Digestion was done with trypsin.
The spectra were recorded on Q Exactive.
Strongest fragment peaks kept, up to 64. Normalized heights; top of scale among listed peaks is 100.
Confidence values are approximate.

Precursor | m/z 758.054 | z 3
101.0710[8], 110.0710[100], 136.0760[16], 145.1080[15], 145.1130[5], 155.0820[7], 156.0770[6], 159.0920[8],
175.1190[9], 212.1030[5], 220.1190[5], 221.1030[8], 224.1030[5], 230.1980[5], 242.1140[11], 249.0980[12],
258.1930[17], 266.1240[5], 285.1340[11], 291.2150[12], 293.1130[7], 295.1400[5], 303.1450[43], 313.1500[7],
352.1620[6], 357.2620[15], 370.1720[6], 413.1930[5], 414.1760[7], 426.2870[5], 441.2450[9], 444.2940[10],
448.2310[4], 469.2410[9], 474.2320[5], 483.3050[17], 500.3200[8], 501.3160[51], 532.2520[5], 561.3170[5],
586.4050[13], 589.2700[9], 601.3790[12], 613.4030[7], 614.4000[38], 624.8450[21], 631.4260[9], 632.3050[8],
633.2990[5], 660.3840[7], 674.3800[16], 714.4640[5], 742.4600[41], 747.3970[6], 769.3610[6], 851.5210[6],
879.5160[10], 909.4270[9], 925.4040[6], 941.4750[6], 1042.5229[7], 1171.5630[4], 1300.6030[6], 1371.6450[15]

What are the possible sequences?
1. (+144.10)-LVSGIQHPGSAGVYETTQHF, probability 99%

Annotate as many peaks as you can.
imm(Q)	101.0710
imm(H)	110.0710
imm(Y)	136.0760
intact tag	145.1080
int. PG	155.0820
int. PGS-H2O	224.1030
a1	230.1980
int. PGS	242.1140
b1	258.1930
int. QH	266.1240
y2-H2O	285.1340
int. YE	293.1130
y2	303.1450
int. PGSA	313.1500
b2	357.2620
int. PGSAG	370.1720
y3-H2O	413.1930
y3-NH3	414.1760
b3-H2O	426.2870
b3	444.2940
int. PGSAGV	469.2410
b4-H2O	483.3050
b4	501.3160
y4	532.2520
a5	586.4050
b5	614.4000
b12++	624.8450
y5	633.2990
b13++	674.3800
a6	714.4640
b6	742.4600
b14-NH3++	747.3970
a7	851.5210
b7	879.5160
y7	925.4040

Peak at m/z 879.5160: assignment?
The m/z 879.5160 peak is b7, meaning the first 7 residues (LVSGIQH), charge 1+.

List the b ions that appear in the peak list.
b1, b2, b3, b4, b5, b6, b7, b12 and b13.